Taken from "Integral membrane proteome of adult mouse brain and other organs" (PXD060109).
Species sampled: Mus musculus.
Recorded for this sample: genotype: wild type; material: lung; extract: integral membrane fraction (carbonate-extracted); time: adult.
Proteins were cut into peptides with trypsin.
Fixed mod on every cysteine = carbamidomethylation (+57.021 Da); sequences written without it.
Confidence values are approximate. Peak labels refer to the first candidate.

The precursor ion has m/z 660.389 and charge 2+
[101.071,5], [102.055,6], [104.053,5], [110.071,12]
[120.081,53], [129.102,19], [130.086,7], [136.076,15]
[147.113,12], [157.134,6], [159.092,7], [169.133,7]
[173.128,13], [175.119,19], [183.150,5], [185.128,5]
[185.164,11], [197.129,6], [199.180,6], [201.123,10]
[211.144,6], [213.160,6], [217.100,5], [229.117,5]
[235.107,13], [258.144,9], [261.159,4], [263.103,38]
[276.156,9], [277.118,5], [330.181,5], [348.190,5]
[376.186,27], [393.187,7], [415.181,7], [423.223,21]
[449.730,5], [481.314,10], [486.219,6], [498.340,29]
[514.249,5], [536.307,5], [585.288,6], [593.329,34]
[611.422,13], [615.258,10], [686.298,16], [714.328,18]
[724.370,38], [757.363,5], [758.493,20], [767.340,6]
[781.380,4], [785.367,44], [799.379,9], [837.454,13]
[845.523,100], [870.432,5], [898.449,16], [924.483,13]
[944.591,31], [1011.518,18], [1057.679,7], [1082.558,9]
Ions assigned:
m/z 175.119: y(1) +R
m/z 498.340: y(4) +PLL
m/z 611.422: y(5) +I
m/z 758.493: y(6) +F
m/z 845.523: y(7) +S
m/z 944.591: y(8) +V
m/z 1057.679: y(9) +L
m/z 263.103: b(2) +FD
m/z 376.186: b(3) +L
m/z 481.314: y(4)-NH3
m/z 235.107: a(2)
m/z 348.190: a(3)
m/z 183.150: int(IP-CO)
m/z 185.164: int(LV-CO)
m/z 201.123: int(DL-CO)
m/z 211.144: int(IP)
m/z 213.160: int(LV)
m/z 229.117: int(DL)
m/z 261.159: int(FI)
m/z 120.081: immonium F
Match: FDLVSFIPLLR (confident, 99%)
Mods: none
Intensity explained: 46%
Cleavages seen: 7 of 10
From protein: Protein VAC14 homolog (Vac14, Q80WQ2)
Position in protein: 171-181
Measured neutral mass: 1318.763 Da
Order not fixed by the main ion series: F1-D2, P8-L10
Probably co-isolated: VPSTEAEALASSLMGLFEK (3+), giving y(1) 147.113, b(2) 197.129, y(2) 276.156, y(3) 423.223, b(5) 514.249, y(4) 536.307, b(6) 585.288, y(5) 593.329, b(7) 714.328, y(6) 724.370, b(8) 785.367, y(7) 837.454, b(9) 898.449, y(8) 924.483, y(9) 1011.518, y(10) 1082.558